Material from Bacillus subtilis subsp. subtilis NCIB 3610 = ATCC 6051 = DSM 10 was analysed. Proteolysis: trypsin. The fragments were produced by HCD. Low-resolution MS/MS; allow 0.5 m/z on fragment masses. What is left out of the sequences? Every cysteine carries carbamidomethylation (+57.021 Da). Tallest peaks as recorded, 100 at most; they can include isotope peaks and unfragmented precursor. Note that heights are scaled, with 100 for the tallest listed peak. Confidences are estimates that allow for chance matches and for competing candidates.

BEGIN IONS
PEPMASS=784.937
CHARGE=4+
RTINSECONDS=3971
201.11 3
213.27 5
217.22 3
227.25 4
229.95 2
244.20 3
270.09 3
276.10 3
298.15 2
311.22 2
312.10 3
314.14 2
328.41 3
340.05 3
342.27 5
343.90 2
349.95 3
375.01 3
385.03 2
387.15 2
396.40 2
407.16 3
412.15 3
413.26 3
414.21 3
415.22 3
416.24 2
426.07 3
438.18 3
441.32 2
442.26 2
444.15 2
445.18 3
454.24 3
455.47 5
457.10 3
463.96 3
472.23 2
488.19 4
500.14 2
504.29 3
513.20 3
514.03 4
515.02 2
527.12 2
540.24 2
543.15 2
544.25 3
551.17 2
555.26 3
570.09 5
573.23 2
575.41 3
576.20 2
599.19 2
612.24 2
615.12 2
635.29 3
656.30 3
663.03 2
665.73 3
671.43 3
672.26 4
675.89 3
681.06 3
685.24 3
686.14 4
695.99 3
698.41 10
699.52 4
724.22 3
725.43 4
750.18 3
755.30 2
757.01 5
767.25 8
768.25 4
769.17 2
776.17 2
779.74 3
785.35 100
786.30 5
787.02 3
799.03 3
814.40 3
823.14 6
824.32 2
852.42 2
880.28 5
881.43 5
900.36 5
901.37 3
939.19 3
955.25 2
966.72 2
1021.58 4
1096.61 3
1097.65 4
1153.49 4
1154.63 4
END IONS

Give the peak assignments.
[(375.01, "y3"), (488.19, "y4"), (698.41, "y6"), (900.36, "y8"), (500.14, "y9 2+"), (1096.61, "y10"), (1153.49, "y11"), (457.10, "b4"), (724.22, "b7"), (412.15, "b8 2+"), (504.29, "b10 2+"), (699.52, "y6 M+1"), (901.37, "y8 M+1")]

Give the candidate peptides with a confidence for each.
- KQSIPLGVIAGFADATGGGGWGPVTTPILLSR: 99%

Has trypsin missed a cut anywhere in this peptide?
It contains 1, located after K1.

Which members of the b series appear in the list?
b4, b7, b8 and b10.

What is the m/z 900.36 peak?
The ion at m/z 900.36 is y8, corresponding to the last 8 residues (TTPILLSR), charge 1+.

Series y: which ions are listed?
y3, y4, y6, y8, y9, y10 and y11.